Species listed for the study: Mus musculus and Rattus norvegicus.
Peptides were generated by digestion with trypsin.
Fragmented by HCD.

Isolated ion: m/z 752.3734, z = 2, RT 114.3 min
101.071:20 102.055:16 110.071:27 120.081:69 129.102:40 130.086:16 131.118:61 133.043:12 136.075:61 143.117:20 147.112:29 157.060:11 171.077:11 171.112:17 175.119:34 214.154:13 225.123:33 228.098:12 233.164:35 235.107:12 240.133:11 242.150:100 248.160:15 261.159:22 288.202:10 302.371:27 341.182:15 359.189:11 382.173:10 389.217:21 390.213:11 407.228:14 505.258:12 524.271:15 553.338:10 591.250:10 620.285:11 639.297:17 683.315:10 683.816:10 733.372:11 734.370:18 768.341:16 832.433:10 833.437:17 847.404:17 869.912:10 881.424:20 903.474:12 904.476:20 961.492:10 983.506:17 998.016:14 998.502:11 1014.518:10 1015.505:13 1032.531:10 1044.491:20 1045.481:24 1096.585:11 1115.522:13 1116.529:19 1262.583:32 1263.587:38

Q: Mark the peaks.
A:
| m/z | ion |
|---|---|
| 101.071 | Q immonium |
| 102.055 | E immonium |
| 120.081 | F immonium |
| 129.102 | y1-H2O |
| 130.086 | y1-NH3 |
| 136.075 | Y immonium |
| 147.112 | y1 |
| 214.154 | a2 |
| 225.123 | b2-NH3 |
| 242.150 | b2 |
| 248.160 | y2 |
| 359.189 | y3-H2O |
| 382.173 | internal FAY |
| 389.217 | b3 |
| 524.271 | y4 |
| 639.297 | y5 |
| 768.341 | y6 |
| 881.424 | y7 |
| 1044.491 | y8 |
| 1045.481 | y8 iso1 |
| 1115.522 | y9 |
| 1262.583 | y10 |
| 1263.587 | y10 iso1 |

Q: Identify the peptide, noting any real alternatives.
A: LQFAYIEDFETK, secure
Further peaks fit a co-eluting peptide: GLSTLQAVLDSAAEK [z=2] - b2 171.112, y5 505.258, y6 620.285, y7 733.372, y8 832.433, y9 903.474